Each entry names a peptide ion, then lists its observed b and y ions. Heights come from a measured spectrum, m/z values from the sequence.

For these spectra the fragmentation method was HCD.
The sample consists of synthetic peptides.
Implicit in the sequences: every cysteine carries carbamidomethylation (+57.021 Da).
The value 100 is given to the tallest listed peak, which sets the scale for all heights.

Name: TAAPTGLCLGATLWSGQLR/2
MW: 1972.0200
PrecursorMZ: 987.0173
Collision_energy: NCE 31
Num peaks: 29
173.092 28 b2
175.119 14 y1
244.129 12 b3
288.203 7 y2
341.182 3 b4
416.262 2 y3
473.283 16 y4
499.251 6 b6
560.315 36 y5
612.335 12 b7
681.353 5 y12++
746.394 43 y6
772.366 7 b8
816.930 1 y15++
859.478 26 y7
865.456 93 y16++
885.450 6 b9
900.975 24 y17++
942.471 4 b10
960.526 43 y8
1013.508 2 b11
1031.563 24 y9
1088.585 100 y10
1201.669 40 y11
1361.699 59 y12
1474.783 7 y13
1531.805 14 y14
1632.853 5 y15
1729.905 5 y16

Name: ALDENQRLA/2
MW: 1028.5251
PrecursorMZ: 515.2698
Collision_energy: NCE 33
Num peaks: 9
185.128 18 b2
203.139 2 y2
300.155 7 b3
359.240 7 y3
601.342 24 y5
730.384 32 y6
827.401 8 b7
845.411 100 y7
958.495 3 y8

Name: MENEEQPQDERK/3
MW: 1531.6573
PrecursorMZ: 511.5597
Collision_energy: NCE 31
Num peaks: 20
147.113 6 y1
261.090 29 b2
303.214 6 y2
375.133 5 b3
386.701 33 y6++
432.257 20 y3
450.730 4 y7++
504.176 7 b4
515.252 9 y8++
547.283 16 y4
579.773 10 y9++
633.218 6 b5
636.794 49 y10++
675.342 9 y5
701.316 38 y11++
761.277 2 b6
772.395 100 y6
900.453 12 y7
1029.496 12 y8
1158.539 2 y9

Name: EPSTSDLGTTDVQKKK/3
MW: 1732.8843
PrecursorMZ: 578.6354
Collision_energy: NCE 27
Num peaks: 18
147.113 3 y1
275.208 2 y2
315.719 2 y5++
403.303 1 y3
423.756 2 y7++
474.280 3 y8++
502.790 21 y9++
531.361 2 y4
559.332 22 y10++
616.846 33 y11++
630.430 2 y5
660.362 100 y12++
710.886 33 y13++
754.402 79 y14++
802.928 2 y15++
846.504 2 y7
947.552 2 y8
1004.573 5 y9

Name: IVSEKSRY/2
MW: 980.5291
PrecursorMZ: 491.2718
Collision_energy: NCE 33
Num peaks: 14
182.081 1 y1
213.160 14 b2
277.158 2 y4++
300.192 2 b3
338.182 1 y2
341.680 2 y5++
385.196 35 y6++
400.735 1 b7++
425.214 9 y3
434.730 21 y7++
553.309 17 y4
682.352 12 y5
769.384 100 y6
868.452 10 y7

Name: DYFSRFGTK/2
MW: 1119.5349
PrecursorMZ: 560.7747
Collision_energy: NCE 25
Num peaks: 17
147.113 14 y1
248.160 5 y2
279.098 31 b2
305.182 6 y3
348.195 2 y6++
421.730 49 y7++
426.166 5 b3
452.250 9 y4
487.722 1 b8++
503.261 100 y8++
608.352 6 y5
669.299 8 b5
695.383 39 y6
816.367 3 b6
842.452 60 y7
873.389 6 b7
974.437 18 b8

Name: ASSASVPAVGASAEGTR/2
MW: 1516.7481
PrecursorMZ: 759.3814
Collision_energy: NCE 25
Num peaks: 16
246.108 1 b3
317.146 2 b4
333.188 1 y3
404.178 3 b5
503.246 10 b6
508.262 11 y11++
557.796 2 y12++
620.300 2 y6
671.336 1 b8
691.337 2 y7
748.358 12 y8
847.427 3 y9
918.464 2 y10
1015.517 100 y11
1114.585 3 y12
1201.617 4 y13

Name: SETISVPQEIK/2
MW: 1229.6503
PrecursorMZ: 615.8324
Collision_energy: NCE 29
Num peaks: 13
147.113 4 y1
217.082 40 b2
260.197 4 y2
318.130 34 b3
389.239 5 y3
431.214 2 b4
517.298 2 y4
518.246 1 b5
614.351 100 y5
713.419 18 y6
800.451 92 y7
913.535 21 y8
1014.583 26 y9

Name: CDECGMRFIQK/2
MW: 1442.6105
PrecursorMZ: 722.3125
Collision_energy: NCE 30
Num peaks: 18
147.113 61 y1
275.171 57 y2
276.065 77 b2
388.255 10 y3
405.107 60 b3
455.154 27 b7++
520.262 10 y8++
528.688 36 b8++
584.784 79 y9++
642.297 9 y10++
691.425 29 y5
879.487 67 y7
909.301 34 b7
1039.518 53 y8
1056.370 46 b8
1168.560 38 y9
1169.454 100 b9
1297.512 54 b10

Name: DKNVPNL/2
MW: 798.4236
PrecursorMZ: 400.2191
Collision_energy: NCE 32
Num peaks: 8
132.102 36 y1
244.129 43 b2
246.145 19 y2
343.198 49 y3
358.172 37 b3
457.241 100 b4
554.293 12 b5
668.336 12 b6

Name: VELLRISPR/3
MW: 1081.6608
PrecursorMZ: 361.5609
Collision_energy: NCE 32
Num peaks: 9
175.119 9 y1
229.118 6 b2
272.172 5 y2
314.698 3 y5++
359.204 9 y3
371.240 10 y6++
427.782 75 y7++
472.288 17 y4
492.303 100 y8++

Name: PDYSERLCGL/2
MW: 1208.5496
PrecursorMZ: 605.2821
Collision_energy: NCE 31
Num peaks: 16
132.102 5 y1
189.123 5 y2
213.087 68 b2
349.154 6 y3
376.150 10 b3
463.182 3 b4
511.224 9 b8++
539.735 21 b9++
618.339 12 y5
747.382 14 y6
748.326 8 b6
834.414 60 y7
861.410 7 b7
997.477 100 y8
1078.462 4 b9
1112.504 97 y9

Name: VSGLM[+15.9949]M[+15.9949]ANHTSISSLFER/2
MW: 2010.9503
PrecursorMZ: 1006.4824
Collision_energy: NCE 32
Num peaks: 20
175.119 49 y1
244.129 14 b3
304.162 17 y2
357.213 14 b4
451.230 29 y3
564.314 16 y4
651.346 31 y5
722.321 12 b7
738.378 69 y6
754.862 20 y13++
828.379 23 y14++
851.462 27 y7
913.432 22 y16++
938.494 83 y8
956.948 27 y17++
1039.542 100 y9
1176.601 81 y10
1290.644 66 y11
1361.681 48 y12
1508.716 16 y13